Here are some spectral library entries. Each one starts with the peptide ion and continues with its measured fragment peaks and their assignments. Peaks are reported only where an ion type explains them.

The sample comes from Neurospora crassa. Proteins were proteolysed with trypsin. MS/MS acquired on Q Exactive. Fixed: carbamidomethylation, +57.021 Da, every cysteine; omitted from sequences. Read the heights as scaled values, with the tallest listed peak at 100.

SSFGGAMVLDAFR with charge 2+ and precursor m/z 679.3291
101.072 6 internal GA-28
104.053 5 M immonium
120.081 100 F immonium
129.066 6 internal GA
147.077 6 a2
158.093 4 y1-17
175.072 6 b2
175.120 24 y1
185.165 4 internal VL-28
186.088 8 internal GGA
187.072 3 internal DA
191.119 3 internal AF-28
201.124 8 internal LD-28
203.121 3 internal MV-28
205.098 6 internal FG
207.113 6 internal SF-28
213.160 3 internal VL
219.113 3 internal AF
229.118 2 internal LD
231.116 2 internal MV
235.109 3 internal SF
262.119 9 internal FGG
304.130 7 b3-18
305.161 8 y2-17
317.127 3 internal GGAM
322.189 4 y2
333.158 2 internal FGGA
393.225 28 y3
490.238 2 y4-18
491.230 3 y4-17
508.252 8 y4
621.337 17 y5
627.302 5 y12-17^2+
720.406 18 y6
851.447 21 y7
922.485 7 y8
979.509 12 y9
1036.528 26 y10
1183.591 3 y11
ID confidence: near certain

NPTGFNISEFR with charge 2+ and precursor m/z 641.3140
102.056 4 E immonium
112.088 4 R-17 immonium
120.081 100 F immonium
158.093 10 y1-17
159.077 5 internal TG
171.113 17 internal PT-28
173.129 4 internal IS-28
175.120 38 y1
177.103 5 internal GF-28
181.098 5 internal PT-18
183.113 6 internal IS-18
184.108 14 a2
195.076 37 b2-17
199.108 10 internal PT
200.140 24 internal NI-28
201.124 4 internal IS
205.098 4 internal GF
212.103 33 b2
228.135 10 internal NI
234.124 6 internal FN-28
262.118 10 internal FN
295.141 4 b3-18
296.125 13 b3-17
305.161 13 y2-17
313.152 4 b3
322.188 58 y2
353.147 8 b4-17
451.232 9 y3
500.216 4 b5-17
521.238 4 y4-17
538.264 58 y4
651.348 26 y5
747.373 4 y6-18
748.364 14 y6-17
765.391 48 y6
912.459 23 y7
969.481 92 y8
1052.510 4 y9-18
1070.529 38 y9
ID confidence: near certain